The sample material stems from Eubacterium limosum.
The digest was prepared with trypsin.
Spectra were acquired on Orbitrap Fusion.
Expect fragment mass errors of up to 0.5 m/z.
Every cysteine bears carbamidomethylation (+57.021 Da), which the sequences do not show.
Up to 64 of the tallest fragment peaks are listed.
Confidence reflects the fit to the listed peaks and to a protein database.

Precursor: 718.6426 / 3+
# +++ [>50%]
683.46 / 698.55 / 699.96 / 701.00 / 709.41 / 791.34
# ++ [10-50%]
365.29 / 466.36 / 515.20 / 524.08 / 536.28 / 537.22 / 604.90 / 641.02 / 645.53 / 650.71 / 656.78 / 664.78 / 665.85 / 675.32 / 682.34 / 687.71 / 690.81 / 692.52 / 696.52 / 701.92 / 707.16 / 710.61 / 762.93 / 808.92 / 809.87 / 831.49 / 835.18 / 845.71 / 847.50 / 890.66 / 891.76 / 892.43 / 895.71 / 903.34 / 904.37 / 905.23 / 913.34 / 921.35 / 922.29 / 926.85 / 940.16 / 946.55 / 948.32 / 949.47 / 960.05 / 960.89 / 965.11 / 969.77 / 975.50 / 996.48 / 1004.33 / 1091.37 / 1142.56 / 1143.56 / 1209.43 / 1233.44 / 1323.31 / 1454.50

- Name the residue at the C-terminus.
  That is lysine (K).

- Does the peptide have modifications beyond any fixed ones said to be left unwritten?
  None.

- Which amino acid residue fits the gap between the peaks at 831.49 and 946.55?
  Subtraction gives 115.06, which matches the residue mass of aspartate (D) (115.03).

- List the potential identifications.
  DAAAGENYEWTDMYATFAK
Reliability: 0.99
Lower-ranked matches: none

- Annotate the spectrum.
  365.29  y3
466.36  y4
515.20  b6
537.22  y5
604.90  b11++
831.49  y7
895.71  b16++
903.34  b9-H2O
913.34  y15++
921.35  b9
922.29  b9 M+1
946.55  y8
960.05  b17-H2O++
1004.33  b18++
1233.44  y10
1454.50  b13

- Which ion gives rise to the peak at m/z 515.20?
  The ion at m/z 515.20 is b6, corresponding to the first 6 residues (DAAAGE), charge 1+.